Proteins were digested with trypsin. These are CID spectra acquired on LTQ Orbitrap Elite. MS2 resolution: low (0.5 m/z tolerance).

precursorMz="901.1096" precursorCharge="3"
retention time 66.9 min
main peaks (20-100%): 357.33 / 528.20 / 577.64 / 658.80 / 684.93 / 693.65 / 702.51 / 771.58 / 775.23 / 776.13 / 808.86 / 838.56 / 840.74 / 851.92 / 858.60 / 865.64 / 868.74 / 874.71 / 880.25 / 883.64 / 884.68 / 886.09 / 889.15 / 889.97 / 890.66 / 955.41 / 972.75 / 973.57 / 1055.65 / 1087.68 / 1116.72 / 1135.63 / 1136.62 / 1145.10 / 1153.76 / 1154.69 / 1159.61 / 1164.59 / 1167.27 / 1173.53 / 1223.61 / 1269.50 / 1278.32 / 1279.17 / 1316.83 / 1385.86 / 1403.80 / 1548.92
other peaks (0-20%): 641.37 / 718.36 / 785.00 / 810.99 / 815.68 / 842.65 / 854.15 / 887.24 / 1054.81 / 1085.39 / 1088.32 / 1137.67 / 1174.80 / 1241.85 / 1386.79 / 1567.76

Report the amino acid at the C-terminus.
Lysine (K)

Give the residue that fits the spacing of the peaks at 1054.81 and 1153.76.
The residue matching the gap of 98.95 is valine (V), residue mass 99.07.

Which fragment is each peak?
357.33  y3
528.20  b10^2+
577.64  b11^2+
658.80  y17^3+ or b12^2+
693.65  y12^2+
702.51  b13^2+
771.58  y7
775.23  y13^2+
815.68  y14-H2O^2+
854.15  y22^3+
858.60  y8
865.64  b15^2+
972.75  y9
973.57  y9 isotope
1054.81  b10
1087.68  b19^2+
1135.63  y10
1136.62  y10 isotope
1153.76  b11
1154.69  b11 isotope
1167.27  y20^2+
1173.53  b21^2+
1223.61  y21^2+
1278.32  b23^2+
1316.83  b12
1385.86  b13-H2O or y12
1403.80  b13
1548.92  y13 or b14-H2O

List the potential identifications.
AALIDEDGRLVYSYYNSNEGNPLK
Est. probability: 99%
Runners-up: -

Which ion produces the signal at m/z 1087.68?
The peak at m/z 1087.68 is b19^2+: the first 19 residues (AALIDEDGRLVYSYYNSNE), charge 2+.

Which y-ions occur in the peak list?
y3, y7, y8, y9, y10, y12, y13, y20, y21 and y22.

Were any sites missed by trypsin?
1, after R9.